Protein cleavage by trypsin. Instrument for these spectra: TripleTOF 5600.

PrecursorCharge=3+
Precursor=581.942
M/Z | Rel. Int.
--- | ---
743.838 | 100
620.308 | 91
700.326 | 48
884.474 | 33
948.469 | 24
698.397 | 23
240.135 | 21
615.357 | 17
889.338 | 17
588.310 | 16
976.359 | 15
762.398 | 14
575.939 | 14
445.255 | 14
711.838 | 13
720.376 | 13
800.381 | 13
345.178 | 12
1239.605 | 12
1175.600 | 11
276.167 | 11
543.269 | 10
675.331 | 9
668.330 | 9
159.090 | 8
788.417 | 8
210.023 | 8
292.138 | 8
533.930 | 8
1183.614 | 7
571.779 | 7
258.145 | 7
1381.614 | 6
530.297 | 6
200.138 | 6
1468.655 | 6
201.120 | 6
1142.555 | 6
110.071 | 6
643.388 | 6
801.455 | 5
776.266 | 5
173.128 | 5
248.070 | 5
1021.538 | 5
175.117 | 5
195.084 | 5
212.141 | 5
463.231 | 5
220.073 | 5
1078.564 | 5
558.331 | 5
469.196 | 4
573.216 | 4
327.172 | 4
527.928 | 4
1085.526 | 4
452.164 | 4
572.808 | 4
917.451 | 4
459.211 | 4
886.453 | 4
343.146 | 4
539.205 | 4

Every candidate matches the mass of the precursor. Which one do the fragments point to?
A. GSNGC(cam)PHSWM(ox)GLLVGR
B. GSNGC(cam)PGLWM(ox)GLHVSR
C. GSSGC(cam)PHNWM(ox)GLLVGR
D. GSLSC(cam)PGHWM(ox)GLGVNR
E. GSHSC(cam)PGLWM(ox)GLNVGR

D, GSLSC(cam)PGHWM(ox)GLGVNR.

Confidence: very strong, 99%
Ions assigned:
- y1, 175.117
- y4, 445.255
- y5, 558.331
- y6, 615.357
- y7, 762.398
- y8, 948.469
- y9, 1085.526
- y9^2, 543.269
- y10, 1142.555
- y10^2, 571.779
- y11, 1239.605
- y11^2, 620.308
- y12^2, 700.326
- y13^2, 743.838
- y14^2, 800.381
- b3, 258.145
- b4, 345.178
- y7-64, 698.397
- y8-64, 884.474
- y9-64, 1021.538
- y11-64, 1175.600
- y11-64^2, 588.310
- y13-18, 1468.655
- y13-64^2, 711.838
- b3-18, 240.135
- b4-18, 327.172
- parent-18^3, 575.939
- int(SC(cam)-28), 220.073
- int(SC(cam)), 248.070
- int(PGH), 292.138
- imm. H, 110.071
- imm. W, 159.090